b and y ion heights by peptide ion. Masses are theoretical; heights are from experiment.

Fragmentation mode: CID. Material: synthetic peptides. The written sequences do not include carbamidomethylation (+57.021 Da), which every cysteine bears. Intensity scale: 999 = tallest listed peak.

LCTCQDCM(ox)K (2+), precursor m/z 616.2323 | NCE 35
274.122;544 (b2)
285.107;36 (y4^2)
294.148;137 (y2)
375.170;119 (b3)
429.151;19 (y6^2)
454.179;342 (y3)
479.675;122 (y7^2)
535.200;61 (b4)
559.690;668 (y8^2)
569.206;454 (y4)
663.259;51 (b5)
697.264;207 (y5)
778.286;392 (b6)
857.295;333 (y6)
938.316;14 (b7)
958.343;999 (y7)
1085.352;54 (b8)
1118.373;11 (y8)

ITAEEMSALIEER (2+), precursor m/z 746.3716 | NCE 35
215.139;74 (b2)
286.176;46 (b3)
304.162;206 (y2)
409.224;5 (y7^2)
415.219;145 (b4)
433.204;847 (y3)
539.266;37 (y9^2)
544.261;186 (b5)
546.288;791 (y4)
639.306;168 (y11^2)
659.372;670 (y5)
675.302;383 (b6)
730.409;538 (y6)
762.334;106 (b7)
817.441;999 (y7)
833.371;306 (b8)
946.455;456 (b9)
948.482;566 (y8)
1059.539;508 (b10)
1077.525;586 (y9)
1188.582;170 (b11)
1206.567;161 (y10)
1277.604;290 (y11)
1317.624;102 (b12)
1378.652;46 (y12)

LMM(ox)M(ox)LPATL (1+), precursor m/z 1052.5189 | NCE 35
392.167;18 (b3)
401.239;53 (y4)
514.324;43 (y5)
539.203;119 (b4)
652.287;999 (b5)
661.359;42 (y6)
749.339;42 (b6)
808.394;131 (y7)
820.377;344 (b7)
921.424;684 (b8)
939.435;23 (y8)